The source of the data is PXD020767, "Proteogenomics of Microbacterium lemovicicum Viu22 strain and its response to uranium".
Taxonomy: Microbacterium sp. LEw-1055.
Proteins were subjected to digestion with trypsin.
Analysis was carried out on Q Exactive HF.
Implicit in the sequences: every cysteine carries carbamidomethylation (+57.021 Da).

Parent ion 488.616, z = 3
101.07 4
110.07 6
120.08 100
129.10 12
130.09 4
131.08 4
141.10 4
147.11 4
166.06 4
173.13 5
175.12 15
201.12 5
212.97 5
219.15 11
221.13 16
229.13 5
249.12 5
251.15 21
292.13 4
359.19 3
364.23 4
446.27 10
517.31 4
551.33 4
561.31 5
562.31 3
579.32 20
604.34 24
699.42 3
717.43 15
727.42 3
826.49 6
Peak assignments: imm Q (101.07), imm H (110.07), y1 (175.12), y2-NH3 (229.13), b2 (251.15), b3 (364.23), y4 (446.27), y5 (517.31), a5 (551.33), b5-H2O (561.31), b5 (579.32), y6 (604.34), y7-H2O (699.42), y7 (717.43)
Candidates, best first:
1. LHLSQPALSASLAR, near certain, 99%
Modified residues: none
Formula: C64H110N20O19
Monoisotopic mass: 1462.8256 Da
Explained intensity: 41%
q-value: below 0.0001
Measured neutral mass: 1462.826 Da